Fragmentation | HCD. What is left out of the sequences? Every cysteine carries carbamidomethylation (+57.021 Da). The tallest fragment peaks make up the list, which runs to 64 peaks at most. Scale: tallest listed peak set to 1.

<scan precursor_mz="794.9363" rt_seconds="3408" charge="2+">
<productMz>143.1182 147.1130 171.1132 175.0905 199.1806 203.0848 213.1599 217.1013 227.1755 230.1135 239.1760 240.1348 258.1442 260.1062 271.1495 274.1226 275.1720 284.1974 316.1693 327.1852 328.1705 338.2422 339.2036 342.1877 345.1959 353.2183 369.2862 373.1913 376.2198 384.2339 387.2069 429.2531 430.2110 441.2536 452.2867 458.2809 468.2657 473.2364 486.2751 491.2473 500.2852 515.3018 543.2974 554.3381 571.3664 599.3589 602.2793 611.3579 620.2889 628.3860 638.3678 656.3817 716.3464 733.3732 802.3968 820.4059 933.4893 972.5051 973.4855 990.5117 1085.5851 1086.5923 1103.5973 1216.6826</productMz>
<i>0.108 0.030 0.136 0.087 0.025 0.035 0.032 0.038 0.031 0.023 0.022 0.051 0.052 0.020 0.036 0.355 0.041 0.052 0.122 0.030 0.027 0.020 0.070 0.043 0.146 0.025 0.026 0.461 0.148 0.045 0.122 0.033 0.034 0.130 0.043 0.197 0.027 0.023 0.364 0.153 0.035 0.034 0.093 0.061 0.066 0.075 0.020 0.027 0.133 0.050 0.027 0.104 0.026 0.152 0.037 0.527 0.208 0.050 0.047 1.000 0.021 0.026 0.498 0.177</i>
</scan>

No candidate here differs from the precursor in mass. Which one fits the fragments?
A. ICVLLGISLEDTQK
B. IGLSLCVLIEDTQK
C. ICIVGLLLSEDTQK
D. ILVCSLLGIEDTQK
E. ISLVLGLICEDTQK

A, sequence ICVLLGISLEDTQK. Matched fragment ions of the b and y series: 16 for A, 8 for B, 13 for C, 9 for D and 5 for E.

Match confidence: 0.99
Peak identities: 143.1182 -> int LG-CO | 147.1130 -> y1 | 171.1132 -> int LG | 199.1806 -> int LL-CO | 213.1599 -> int VL | 227.1755 -> int LL | 230.1135 -> int TQ | 258.1442 -> y2-NH3 | 260.1062 -> int CV | 274.1226 -> b2 | 275.1720 -> y2 | 284.1974 -> int LLG | 345.1959 -> a3 | 373.1913 -> b3 | 376.2198 -> y3 | 458.2809 -> a4 | 468.2657 -> b4-H2O | 473.2364 -> y4-H2O | 486.2751 -> b4 | 491.2473 -> y4 | 543.2974 -> y10-H2O^2 | 571.3664 -> a5 | 599.3589 -> b5 | 602.2793 -> y5-H2O | 620.2889 -> y5 | 628.3860 -> a6 | 638.3678 -> b6-H2O | 656.3817 -> b6 | 716.3464 -> y6-NH3 | 733.3732 -> y6 | 802.3968 -> y7-H2O | 820.4059 -> y7 | 933.4893 -> y8 | 972.5051 -> y9-H2O | 973.4855 -> y9-NH3 | 990.5117 -> y9 | 1085.5851 -> y10-H2O | 1086.5923 -> y10-H2O+i | 1103.5973 -> y10 | 1216.6826 -> y11